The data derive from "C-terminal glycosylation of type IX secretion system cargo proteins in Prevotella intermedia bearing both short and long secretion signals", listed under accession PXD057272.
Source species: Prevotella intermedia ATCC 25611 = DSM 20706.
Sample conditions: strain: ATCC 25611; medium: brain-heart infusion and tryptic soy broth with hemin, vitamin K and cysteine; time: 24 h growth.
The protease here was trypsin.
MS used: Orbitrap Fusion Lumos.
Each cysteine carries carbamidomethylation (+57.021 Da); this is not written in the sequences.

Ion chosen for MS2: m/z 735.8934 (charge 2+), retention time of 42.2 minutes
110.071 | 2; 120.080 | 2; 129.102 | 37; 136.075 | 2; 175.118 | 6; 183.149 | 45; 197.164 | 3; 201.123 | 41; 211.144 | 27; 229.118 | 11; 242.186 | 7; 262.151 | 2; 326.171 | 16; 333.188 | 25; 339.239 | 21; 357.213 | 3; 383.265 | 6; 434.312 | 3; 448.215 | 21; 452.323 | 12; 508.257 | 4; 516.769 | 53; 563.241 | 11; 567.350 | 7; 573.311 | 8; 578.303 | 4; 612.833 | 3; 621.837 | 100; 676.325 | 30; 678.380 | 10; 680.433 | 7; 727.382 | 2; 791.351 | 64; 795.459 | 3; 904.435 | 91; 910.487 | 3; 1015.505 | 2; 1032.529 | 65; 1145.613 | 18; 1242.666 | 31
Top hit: DIPIKLDIDDASR, 99%
PTMs: none; Matched intensity: 92%; Cleavages seen: 12 of 12
Peak assignments:
175.118  y1
183.149  IP-CO internal
201.123  a2
211.144  IP internal
229.118  b2
242.186  IK internal
262.151  y2
326.171  b3
333.188  y3
339.239  PIK internal
357.213  KLD internal
448.215  y4
452.323  IPIK internal
508.257  y9-NH3^2+
516.769  y9^2+
563.241  y5
567.350  b5
573.311  y10^2+
612.833  y11-H2O^2+
621.837  y11^2+
676.325  y6
678.380  y12^2+
680.433  b6
727.382  parent-NH3^2+
791.351  y7
795.459  b7
904.435  y8
1015.505  y9-NH3
1032.529  y9
1145.613  y10
1242.666  y11